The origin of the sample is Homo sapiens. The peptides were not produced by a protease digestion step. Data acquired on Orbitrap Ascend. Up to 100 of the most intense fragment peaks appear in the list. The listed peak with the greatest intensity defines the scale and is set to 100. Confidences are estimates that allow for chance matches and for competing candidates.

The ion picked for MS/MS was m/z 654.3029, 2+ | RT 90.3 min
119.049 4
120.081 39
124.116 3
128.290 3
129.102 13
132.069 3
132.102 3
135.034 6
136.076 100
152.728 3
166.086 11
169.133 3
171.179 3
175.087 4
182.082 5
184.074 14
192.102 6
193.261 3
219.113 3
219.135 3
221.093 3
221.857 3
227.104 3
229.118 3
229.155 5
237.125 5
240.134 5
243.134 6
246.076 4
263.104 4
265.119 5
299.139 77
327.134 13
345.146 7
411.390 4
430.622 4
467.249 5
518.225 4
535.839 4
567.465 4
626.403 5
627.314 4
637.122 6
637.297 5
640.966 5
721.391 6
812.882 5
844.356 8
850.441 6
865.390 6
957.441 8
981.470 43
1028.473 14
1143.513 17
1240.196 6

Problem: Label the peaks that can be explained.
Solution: 166.09 y1, 721.39 y6, 850.44 y7, 981.47 y8, 327.13 b2, 844.36 b6, 957.44 b7, 1028.47 b8, 263.10 y2-NH3, 299.14 a2, 243.13 internal-EL, 518.23 internal-MEKE, 120.08 immonium F, 136.08 immonium Y

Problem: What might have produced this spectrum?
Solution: YYMEKELANF - almost certain, 99%

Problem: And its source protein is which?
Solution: Lipolysis-stimulated lipoprotein receptor (LSR, Q86X29), residues 406 to 415.

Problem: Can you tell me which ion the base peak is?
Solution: The ion immonium Y gives the peak at m/z 136.076; it corresponds to the immonium ion of tyrosine.

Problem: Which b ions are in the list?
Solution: b2, b6, b7 and b8.

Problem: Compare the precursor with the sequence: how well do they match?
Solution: Error +0.7 ppm vs. calculated m/z 654.3025.